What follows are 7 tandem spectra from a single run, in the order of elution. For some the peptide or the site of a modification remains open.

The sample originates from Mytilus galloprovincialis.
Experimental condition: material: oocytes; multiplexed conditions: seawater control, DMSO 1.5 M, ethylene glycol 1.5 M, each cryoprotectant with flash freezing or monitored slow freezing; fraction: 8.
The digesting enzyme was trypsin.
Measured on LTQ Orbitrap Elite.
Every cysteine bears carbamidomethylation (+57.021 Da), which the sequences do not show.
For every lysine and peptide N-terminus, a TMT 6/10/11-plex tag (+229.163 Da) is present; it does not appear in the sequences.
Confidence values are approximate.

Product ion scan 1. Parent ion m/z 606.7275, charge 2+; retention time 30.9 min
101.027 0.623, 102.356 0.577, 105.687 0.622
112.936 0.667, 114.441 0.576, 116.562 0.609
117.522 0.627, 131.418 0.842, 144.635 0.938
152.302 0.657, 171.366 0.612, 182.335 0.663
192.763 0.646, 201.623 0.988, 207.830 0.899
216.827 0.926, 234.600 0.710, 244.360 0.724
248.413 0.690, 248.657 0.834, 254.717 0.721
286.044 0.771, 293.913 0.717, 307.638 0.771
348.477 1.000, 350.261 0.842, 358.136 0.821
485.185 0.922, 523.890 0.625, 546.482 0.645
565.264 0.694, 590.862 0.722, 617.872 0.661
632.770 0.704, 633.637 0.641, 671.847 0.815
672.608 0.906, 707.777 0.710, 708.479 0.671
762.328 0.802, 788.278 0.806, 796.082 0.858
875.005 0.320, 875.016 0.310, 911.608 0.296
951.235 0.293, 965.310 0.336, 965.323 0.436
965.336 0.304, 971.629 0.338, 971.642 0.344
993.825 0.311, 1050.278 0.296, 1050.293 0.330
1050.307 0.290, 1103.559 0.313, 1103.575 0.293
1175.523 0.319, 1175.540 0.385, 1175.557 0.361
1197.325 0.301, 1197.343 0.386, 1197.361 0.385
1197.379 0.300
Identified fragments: nothing assigned
ID: no confident match
Observed mass: 1211.440 Da

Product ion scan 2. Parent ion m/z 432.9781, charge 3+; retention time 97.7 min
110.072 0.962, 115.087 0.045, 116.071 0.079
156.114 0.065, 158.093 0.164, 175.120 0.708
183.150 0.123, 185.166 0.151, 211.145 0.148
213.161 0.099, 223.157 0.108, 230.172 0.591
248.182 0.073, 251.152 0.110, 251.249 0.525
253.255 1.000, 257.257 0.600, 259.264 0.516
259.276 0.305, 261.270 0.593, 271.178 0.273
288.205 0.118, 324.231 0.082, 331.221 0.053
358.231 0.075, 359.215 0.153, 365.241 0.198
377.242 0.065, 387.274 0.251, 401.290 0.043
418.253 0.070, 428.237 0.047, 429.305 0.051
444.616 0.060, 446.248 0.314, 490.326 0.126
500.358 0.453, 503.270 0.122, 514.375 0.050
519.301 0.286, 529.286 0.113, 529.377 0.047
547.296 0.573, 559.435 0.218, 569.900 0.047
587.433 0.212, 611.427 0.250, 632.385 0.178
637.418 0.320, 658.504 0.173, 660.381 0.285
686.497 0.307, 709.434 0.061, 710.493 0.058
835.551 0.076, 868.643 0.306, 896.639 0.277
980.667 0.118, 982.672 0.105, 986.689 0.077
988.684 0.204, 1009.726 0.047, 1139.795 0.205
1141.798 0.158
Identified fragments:
y1	175.120
intact tag	230.172
b2	686.497
a4	868.643
b4	896.639
y2-NH3	271.178
y5	611.427
a1	559.435
b1	587.433
a2	658.504
y1-NH3	158.093
y2	288.205
int(PII)	324.231
y6	710.493
y4	514.375
b5	1009.726
y3	401.290
ID: KVPIIIR, 98%
Explained intensity: 27%
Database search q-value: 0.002
Taxon: Mytilus galloprovincialis
Observed mass: 1295.912 Da
Residues whose order the peaks leave open: none

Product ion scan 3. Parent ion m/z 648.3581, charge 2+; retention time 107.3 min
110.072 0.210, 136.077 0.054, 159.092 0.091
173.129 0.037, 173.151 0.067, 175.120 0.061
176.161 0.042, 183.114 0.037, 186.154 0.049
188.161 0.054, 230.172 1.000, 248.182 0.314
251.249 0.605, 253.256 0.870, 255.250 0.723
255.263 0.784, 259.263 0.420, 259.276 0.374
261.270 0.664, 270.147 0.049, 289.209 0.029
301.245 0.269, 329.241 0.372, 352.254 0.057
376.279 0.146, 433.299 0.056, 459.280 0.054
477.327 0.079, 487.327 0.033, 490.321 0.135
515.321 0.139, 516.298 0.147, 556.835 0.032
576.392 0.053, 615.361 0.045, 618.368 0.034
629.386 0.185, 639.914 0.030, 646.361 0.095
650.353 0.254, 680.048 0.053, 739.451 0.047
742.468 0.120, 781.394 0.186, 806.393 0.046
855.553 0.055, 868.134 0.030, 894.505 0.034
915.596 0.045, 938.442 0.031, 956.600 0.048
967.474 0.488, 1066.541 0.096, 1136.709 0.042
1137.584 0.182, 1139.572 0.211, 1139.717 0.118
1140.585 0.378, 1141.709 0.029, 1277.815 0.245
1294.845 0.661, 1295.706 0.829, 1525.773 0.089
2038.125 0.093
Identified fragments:
intact tag	230.172
p	1295.706
y6	967.474
b1	329.241
a1	301.245
y4	650.353
y5	781.394
y1	376.279
b2	515.321
y3	490.321
b3	646.361
imm. W	159.092
y2	433.299
b4	806.393
a3	618.368
a2	487.327
ID: VWMCGGK, 95%
Explained intensity: 32%
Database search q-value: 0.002
Taxon: Mytilus galloprovincialis
Observed mass: 1294.702 Da
Residues whose order the peaks leave open: none

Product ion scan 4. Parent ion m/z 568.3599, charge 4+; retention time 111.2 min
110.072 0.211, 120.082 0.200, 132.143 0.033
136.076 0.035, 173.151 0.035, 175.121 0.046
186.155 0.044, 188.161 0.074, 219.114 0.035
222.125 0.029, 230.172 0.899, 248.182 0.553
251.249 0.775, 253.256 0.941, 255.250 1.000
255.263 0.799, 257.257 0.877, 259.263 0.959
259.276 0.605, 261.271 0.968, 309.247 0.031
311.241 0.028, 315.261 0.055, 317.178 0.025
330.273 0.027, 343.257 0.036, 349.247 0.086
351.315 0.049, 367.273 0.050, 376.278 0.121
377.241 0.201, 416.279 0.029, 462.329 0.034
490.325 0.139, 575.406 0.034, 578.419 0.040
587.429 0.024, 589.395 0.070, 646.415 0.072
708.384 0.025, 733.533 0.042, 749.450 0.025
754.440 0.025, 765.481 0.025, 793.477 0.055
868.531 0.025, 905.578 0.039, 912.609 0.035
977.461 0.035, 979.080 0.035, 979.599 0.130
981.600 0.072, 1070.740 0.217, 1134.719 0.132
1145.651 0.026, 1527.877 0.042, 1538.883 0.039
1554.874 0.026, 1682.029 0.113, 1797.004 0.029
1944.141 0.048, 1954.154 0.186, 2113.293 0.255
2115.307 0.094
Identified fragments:
intact tag	230.172
b1	377.241
imm. F	120.082
b2	490.325
y1	376.278
y9	1682.029
a1	349.247
b4	646.415
b3	589.395
b5	793.477
y2^2+	367.273
y2	733.533
y4	905.578
a2	462.329
ID: FLVGFTNKGDKK, 90%
Explained intensity: 18%
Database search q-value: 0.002
Taxon: Mytilus galloprovincialis
Observed mass: 2269.410 Da
Residues whose order the peaks leave open: T6-K8, G9-D10

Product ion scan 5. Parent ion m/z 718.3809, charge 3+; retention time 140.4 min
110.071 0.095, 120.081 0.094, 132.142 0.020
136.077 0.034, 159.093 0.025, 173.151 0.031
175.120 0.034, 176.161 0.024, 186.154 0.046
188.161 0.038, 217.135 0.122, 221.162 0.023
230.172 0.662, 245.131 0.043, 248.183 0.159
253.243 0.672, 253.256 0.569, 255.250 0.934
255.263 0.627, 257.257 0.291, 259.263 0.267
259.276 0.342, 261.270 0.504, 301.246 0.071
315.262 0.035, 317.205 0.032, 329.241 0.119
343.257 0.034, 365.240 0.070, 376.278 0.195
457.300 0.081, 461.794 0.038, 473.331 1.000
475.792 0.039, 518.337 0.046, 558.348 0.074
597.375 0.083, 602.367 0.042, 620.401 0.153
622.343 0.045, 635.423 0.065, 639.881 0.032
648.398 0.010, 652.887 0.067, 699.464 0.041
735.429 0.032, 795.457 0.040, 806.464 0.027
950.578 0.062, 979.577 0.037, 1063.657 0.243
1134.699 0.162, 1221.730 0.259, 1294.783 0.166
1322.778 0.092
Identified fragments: nothing assigned
ID: not identified
Observed mass: 2152.121 Da

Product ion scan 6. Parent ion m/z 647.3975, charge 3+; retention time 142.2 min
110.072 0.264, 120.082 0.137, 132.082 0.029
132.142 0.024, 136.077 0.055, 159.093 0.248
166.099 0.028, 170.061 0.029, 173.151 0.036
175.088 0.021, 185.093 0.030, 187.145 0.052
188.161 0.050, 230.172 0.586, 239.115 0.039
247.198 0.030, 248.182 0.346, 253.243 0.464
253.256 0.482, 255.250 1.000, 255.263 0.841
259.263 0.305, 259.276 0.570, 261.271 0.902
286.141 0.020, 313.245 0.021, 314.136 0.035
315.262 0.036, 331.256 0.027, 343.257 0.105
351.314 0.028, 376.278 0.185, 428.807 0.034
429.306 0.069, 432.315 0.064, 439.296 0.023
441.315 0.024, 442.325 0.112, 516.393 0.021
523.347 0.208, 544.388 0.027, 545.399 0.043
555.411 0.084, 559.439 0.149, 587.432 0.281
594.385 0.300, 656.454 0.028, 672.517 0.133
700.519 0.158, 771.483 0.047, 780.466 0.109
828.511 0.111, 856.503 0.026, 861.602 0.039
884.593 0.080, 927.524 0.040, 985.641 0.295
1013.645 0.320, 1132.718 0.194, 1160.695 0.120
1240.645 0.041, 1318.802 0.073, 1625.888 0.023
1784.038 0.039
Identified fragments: nothing assigned
ID: unknown
Observed mass: 1939.171 Da

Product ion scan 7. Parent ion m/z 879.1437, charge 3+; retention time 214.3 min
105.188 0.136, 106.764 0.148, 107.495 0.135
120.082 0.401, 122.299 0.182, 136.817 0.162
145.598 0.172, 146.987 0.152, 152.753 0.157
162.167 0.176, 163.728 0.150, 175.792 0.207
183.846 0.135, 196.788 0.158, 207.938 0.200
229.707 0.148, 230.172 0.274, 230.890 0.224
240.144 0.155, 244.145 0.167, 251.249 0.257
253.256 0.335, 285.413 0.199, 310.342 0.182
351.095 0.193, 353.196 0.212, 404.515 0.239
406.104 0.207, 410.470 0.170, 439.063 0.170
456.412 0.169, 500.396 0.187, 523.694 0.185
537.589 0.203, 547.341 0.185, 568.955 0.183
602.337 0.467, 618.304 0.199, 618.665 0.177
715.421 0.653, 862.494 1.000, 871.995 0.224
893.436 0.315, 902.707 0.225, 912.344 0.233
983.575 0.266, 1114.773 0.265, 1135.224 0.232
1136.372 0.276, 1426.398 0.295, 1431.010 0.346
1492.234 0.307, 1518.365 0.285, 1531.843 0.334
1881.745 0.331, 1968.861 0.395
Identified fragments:
b6	862.494
b5	715.421
b4	602.337
imm. F	120.082
intact tag	230.172
y3	547.341
ID: DIGSLFPPFTQAFYAGFGNK, 60% or another sequence or form, 40%
Observed mass: 2634.409 Da